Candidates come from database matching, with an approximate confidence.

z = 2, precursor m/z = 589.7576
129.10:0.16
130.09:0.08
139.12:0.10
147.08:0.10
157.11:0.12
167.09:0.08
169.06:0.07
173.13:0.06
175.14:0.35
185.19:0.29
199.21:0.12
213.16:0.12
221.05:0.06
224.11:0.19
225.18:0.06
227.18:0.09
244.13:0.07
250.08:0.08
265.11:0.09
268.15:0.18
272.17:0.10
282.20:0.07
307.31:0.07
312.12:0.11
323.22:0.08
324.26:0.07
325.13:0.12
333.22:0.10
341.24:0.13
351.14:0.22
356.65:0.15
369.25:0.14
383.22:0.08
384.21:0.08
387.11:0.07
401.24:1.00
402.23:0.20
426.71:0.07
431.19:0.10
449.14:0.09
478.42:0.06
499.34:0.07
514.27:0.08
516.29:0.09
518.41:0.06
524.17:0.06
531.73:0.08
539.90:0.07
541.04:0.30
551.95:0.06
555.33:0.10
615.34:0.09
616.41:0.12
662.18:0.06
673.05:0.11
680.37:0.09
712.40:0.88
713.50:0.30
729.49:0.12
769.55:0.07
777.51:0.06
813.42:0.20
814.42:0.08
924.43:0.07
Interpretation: S(+79.97)PTTPVDPER, 0.85; alternatively SPT(+79.97)TPVDPER, 0.15
PTMs: phosphorylation on S1
Formula: C46H76N13O21P
From protein: Calmodulin-regulated spectrin-associated protein 2 (Camsap2, Q8C1B1)
Position in protein: 836-845
Measured neutral mass: 1177.501 Da
Stretches of unproven order: S1-P2, P8-E9
Labelled peaks (top candidate): {"157.11": "y1-18", "167.09": "b2-98", "175.14": "y1", "265.11": "b2", "268.15": "b3-98", "356.65": "y6^2", "369.25": "b4-98", "383.22": "y3-18", "384.21": "y3-17", "401.24": "y3", "402.23": "y3+i", "449.14": "b4-18", "499.34": "y4-17", "516.29": "y4", "541.04": "p-98^2", "615.34": "y5", "680.37": "b7-98", "712.40": "y6", "713.50": "y6+i", "777.51": "b8-98", "813.42": "y7", "814.42": "y7+i"}

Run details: In terms of species, the sample is from Mus musculus. Mass spectrometer: Orbitrap Fusion Lumos. Fragments were measured at unit resolution, so match them within 0.5 m/z.